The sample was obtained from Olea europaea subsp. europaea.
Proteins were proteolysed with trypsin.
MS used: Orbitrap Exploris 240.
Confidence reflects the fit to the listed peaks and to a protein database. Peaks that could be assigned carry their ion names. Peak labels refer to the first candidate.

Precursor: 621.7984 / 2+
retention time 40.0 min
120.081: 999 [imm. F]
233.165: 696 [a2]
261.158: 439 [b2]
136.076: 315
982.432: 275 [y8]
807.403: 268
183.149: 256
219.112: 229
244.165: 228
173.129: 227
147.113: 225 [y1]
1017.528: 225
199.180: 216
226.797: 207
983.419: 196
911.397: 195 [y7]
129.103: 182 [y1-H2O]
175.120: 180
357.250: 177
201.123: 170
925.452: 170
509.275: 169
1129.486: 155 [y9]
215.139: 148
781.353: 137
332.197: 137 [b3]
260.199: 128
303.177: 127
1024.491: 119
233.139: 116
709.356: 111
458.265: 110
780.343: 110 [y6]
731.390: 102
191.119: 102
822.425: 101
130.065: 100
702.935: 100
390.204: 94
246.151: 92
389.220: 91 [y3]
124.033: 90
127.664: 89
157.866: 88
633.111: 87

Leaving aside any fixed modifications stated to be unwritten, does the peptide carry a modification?
Nope.

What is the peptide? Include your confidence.
IFAMFDENQK
Assignment confidence: firm, 99%

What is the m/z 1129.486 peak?
mz=1129.486; ion=y9; description=the last 9 residues (FAMFDENQK), charge 1+

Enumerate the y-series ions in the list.
y1, y3, y6, y7, y8 and y9.

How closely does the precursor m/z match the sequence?
Calc. m/z 621.7948, error +5.8 ppm.

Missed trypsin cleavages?
No missed cleavages.